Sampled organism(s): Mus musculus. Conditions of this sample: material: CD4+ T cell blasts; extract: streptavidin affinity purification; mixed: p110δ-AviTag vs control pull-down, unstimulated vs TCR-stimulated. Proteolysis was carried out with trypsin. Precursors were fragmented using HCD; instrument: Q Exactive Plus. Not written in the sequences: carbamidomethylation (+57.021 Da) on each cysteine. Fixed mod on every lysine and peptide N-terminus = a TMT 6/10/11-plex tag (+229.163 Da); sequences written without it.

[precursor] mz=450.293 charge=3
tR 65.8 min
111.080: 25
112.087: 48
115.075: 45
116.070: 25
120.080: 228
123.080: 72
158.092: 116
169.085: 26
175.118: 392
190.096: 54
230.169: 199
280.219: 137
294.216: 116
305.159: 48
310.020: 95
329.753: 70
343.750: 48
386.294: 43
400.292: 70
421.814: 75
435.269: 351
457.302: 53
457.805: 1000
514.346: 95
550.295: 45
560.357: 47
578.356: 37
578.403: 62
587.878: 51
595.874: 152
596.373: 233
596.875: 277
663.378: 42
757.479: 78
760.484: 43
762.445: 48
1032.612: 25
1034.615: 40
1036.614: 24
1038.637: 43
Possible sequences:
1. KVLDIFR | 99%
Elemental formula: C58[13C]8H111N13[15N]2O14; Share of listed intensity explained: 62%; Bonds covered: 6 of 6; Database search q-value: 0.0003; From protein: Deoxynucleoside triphosphate triphosphohydrolase SAMHD1 (Samhd1, Q60710); Protein positions: 95-101; Residues the ladder does not order: none
Ions assigned: imm. R-NH3 (112.087), imm. F (120.080), y1-NH3 (158.092), y1 (175.118), tag ion (230.169), b1++ (294.216), y2-NH3 (305.159), b2++ (343.750), b3++ (400.292), y3 (435.269), b4++ (457.805), b5++ (514.346), y4 (550.295), b6++ (587.878), y5 (663.378), y6 (762.445)